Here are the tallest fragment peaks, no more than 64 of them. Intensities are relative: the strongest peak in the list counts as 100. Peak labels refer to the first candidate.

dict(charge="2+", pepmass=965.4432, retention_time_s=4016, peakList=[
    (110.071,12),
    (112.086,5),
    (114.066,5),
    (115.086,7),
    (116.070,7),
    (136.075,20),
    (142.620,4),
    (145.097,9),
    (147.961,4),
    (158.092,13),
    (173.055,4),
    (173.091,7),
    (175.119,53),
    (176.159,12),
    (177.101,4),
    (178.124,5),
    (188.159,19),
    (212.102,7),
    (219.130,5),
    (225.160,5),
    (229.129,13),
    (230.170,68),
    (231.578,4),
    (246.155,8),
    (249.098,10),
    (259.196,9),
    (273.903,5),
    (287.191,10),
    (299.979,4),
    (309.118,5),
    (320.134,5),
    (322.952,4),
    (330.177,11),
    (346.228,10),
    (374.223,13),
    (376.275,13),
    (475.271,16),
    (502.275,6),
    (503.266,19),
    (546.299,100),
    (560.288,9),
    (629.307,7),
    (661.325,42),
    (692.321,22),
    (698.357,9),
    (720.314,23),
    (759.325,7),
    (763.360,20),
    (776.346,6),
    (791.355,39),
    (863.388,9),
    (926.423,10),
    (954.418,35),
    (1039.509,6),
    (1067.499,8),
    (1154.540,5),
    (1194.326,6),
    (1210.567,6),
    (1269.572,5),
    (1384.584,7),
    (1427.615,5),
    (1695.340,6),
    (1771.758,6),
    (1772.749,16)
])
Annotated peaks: R-NH3 immonium (112.09); Y immonium (136.08); internal-AT-CO (145.10); y1-NH3 (158.09); internal-DG (173.06); internal-AT (173.09); y1 (175.12); y2-NH3 (229.13); intact tag (230.17); y2 (246.16); a1 (259.20); b1 (287.19); y3-NH3 (330.18); a2 (346.23); b2 (374.22); a3 (475.27); b3 (503.27); y6 (546.30); b4 (560.29); y7 (661.33); a5 (692.32); b5 (720.31); y8-NH3 (759.33); a6 (763.36); y8 (776.35); b6 (791.36); y9 (863.39); a7 (926.42); b7 (954.42); a8 (1039.51); b8 (1067.50); b9 (1154.54); y12 (1210.57); b11 (1384.58); y14 (1427.62)
Match: [+229.1629]-GSEGC[+57.0215]AYLSDDGAATAR 99%
Mods: a TMT 6/10/11-plex tag on the N-terminus and carbamidomethylation on C5
Formula: C75[13C]4H125N22[15N]O31S
Monoisotopic mass: 1928.8737 Da
Intensity explained: 76%
Bond coverage: 13 of 16
Protein: C-type lectin domain family 2 member B (CLEC2B, Q92478)
Organism: Homo sapiens
Neutral mass: 1928.872 Da
Residues the ladder does not order: G12-T15

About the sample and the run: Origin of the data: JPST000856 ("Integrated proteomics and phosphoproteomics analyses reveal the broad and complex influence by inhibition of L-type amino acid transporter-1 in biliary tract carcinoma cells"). The origin of the sample is Homo sapiens. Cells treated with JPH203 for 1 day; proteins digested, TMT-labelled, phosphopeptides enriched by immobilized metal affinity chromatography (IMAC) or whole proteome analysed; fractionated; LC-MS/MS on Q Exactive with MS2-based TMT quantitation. Sample conditions: strain: KKU-100; material: biliary tract cancer cells; extract: whole proteome. Cleaved with trypsin. The mass spectrometer was Q Exactive.